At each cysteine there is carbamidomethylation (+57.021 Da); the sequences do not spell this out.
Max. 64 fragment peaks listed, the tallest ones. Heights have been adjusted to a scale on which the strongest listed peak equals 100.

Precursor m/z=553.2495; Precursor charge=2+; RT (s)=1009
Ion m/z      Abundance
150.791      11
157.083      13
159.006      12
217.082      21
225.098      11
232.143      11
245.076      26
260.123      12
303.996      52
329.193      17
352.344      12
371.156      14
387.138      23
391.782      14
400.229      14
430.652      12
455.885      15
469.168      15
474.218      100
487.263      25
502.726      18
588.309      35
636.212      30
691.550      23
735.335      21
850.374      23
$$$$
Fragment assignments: y2 = 232.143 | int(TSA) = 260.123 | y3 = 329.193 | b4 = 371.156 | y4 = 400.229 | y9++ = 474.218 | y5 = 487.263 | y10++ = 502.726 | y6 = 588.309 | y7 = 735.335 | y8 = 850.374
Possible peptides: {"TGPDM[Oxidation]TSAPGR": "99%"}
PTMs: oxidation on M5; Calculated mass: 1104.4870 Da; Mass error: -2.3 ppm; Intensity explained: 50%; Cleavages seen: 9 of 10; Protein: Rabphilin-3A (RPH3A, Q06846); Residues whose order the peaks leave open: G10-R11

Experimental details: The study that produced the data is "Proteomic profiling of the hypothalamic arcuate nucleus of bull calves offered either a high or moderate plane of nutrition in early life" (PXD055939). The biological material was derived from Bos taurus. The protein sample was treated with trypsin for digestion. The mass spectrometer used was Q Exactive HF, with HCD as the fragmentation method.